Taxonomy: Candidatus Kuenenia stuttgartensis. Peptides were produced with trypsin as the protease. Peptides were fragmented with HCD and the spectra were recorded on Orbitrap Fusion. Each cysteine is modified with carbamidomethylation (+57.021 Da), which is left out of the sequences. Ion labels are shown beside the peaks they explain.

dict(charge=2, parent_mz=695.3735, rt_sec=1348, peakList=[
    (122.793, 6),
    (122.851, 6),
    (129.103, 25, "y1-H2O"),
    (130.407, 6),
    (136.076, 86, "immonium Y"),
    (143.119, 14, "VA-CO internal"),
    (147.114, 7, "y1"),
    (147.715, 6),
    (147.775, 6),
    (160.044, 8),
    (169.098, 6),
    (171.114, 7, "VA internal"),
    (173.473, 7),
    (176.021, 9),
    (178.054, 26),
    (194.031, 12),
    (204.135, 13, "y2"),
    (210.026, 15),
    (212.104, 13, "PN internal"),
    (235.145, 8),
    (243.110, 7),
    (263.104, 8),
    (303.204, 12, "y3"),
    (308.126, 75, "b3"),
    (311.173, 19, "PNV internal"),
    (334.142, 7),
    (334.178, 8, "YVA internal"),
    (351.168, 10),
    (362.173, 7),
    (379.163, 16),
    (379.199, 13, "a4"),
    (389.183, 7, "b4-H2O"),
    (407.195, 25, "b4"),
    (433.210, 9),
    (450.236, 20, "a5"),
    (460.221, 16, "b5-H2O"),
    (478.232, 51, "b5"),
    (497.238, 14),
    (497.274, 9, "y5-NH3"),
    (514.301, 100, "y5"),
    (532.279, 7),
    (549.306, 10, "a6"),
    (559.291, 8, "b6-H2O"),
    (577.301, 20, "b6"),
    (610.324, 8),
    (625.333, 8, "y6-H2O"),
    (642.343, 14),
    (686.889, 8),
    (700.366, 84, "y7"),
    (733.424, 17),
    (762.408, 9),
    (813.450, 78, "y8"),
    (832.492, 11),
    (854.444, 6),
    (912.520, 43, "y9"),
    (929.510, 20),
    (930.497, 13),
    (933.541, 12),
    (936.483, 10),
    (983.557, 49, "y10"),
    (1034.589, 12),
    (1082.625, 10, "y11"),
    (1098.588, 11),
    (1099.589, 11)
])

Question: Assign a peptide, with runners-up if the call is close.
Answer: SGYVAVIGEPNVGK (confidence 99%)